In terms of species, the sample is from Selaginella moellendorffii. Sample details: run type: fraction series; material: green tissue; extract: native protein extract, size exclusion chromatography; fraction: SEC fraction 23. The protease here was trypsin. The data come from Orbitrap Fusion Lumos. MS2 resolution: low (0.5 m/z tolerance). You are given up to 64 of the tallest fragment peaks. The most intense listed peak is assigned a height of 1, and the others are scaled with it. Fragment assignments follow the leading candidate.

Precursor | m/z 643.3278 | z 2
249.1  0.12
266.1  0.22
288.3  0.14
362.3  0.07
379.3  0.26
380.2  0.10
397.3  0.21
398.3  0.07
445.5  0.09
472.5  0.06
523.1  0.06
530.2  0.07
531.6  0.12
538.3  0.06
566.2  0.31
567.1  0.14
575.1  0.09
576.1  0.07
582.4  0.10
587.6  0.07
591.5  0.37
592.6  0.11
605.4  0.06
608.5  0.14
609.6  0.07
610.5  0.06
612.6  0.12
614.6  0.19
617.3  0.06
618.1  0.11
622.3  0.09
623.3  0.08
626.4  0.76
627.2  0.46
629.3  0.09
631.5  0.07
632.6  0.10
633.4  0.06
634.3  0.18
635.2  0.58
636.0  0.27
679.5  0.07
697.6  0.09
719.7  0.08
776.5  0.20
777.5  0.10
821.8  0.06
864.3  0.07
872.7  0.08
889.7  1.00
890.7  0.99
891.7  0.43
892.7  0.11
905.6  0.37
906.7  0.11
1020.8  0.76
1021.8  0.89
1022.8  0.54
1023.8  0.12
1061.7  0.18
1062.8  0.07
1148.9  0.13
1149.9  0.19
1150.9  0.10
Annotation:
889.7,y9+
1020.8,y10+
379.3,b3-H2O+
266.1,b2+
397.3,b3+
634.3,precursor-H2O++
608.5,y6+
1148.9,y11+
249.1,b2-NH3+
445.5,y9++
575.1,y11++
872.7,y9-NH3+
609.6,y6+ isotope
398.3,b3+ isotope
Best match: HQMPALAAAGYR (confidence 90%)
Formula: C56H88N18O15S | Precursor error: +1.0 ppm | Cleavages seen: 4 of 11 | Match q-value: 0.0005 | Observed mass: 1284.641 Da | Residues the ladder does not order: P4-L6, A7-R12